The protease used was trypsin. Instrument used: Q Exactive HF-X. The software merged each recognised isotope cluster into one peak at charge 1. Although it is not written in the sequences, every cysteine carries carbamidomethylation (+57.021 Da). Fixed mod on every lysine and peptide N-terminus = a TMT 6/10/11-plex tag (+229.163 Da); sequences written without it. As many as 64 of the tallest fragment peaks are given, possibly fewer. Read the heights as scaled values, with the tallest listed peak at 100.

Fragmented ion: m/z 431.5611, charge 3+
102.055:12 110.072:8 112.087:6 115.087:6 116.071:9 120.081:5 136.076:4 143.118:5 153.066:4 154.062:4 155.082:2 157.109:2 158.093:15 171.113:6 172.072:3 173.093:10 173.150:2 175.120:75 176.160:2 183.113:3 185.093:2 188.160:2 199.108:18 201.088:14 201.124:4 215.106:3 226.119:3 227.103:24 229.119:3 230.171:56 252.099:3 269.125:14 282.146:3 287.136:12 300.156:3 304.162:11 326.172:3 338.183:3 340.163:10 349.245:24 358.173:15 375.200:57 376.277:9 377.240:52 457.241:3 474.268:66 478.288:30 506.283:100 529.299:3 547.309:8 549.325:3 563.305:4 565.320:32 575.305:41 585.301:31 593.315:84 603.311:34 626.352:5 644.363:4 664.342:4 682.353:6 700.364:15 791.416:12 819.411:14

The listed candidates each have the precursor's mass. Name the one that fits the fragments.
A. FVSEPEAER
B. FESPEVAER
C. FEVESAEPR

Answer: B

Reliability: secure, 99%
Fragment matches: 102.06 (imm. E); 112.09 (imm. R-NH3); 120.08 (imm. F); 143.12 (int(VA-CO)); 157.11 (y1-H2O+); 158.09 (y1-NH3+); 171.11 (int(VA)); 173.09 (int(AE-CO)); 175.12 (y1+); 185.09 (int(SP)); 199.11 (int(PE-CO)); 201.09 (int(AE)); 201.12 (int(EV-CO)); 227.10 (int(PE)); 229.12 (int(EV)); 230.17 (whole tag); 282.15 (int(EVA-H2O)); 287.14 (y2-NH3+); 300.16 (int(EVA)); 304.16 (y2+); 326.17 (int(PEV)); 349.25 (a1+); 358.17 (y3-NH3+); 375.20 (y3+); 377.24 (b1+); 457.24 (y4-NH3+); 474.27 (y4+); 478.29 (a2+); 506.28 (b2+); 565.32 (a3+); 575.31 (b3-H2O+); 585.30 (y5-H2O+); 593.32 (b3+); 603.31 (y5+); 682.35 (y6-H2O+); 700.36 (y6+); 791.42 (a5+); 819.41 (b5+)